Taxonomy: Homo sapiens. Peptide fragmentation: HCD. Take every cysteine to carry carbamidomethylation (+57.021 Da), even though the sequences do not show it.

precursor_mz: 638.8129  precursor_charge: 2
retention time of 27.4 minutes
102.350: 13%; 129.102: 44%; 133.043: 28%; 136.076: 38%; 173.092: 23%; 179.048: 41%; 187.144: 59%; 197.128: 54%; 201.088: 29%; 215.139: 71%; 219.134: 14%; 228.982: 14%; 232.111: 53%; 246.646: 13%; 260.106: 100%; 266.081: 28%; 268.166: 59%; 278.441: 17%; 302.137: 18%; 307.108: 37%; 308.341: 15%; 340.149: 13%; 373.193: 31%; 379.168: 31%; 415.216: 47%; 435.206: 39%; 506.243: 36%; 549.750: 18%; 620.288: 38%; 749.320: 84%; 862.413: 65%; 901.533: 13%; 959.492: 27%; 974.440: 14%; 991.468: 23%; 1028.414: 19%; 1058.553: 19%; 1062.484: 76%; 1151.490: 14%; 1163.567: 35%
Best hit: LTAEIENAKCQ
Estimated confidence: secure
Elemental formula: C52H89N15O20S; Precursor error: -1.3 ppm; Matched intensity: 57%; Cleavages seen: 8 of 10; Source protein: Keratin, type II cuticular Hb5 (KRT85, P78386); Location: 349-359; Measured neutral mass: 1275.611 Da
Fragment annotation: 133.043: imm(C(cam)), 173.092: int. TA, 187.144: a2, 197.128: b2-18, 201.088: int. AE, 215.139: b2, 268.166: b3-18, 302.137: y5-17^2+, 307.108: y2, 415.216: b4, 435.206: y3, 506.243: y4, 620.288: y5, 749.320: y6, 862.413: y7, 974.440: y8-17, 991.468: y8, 1062.484: y9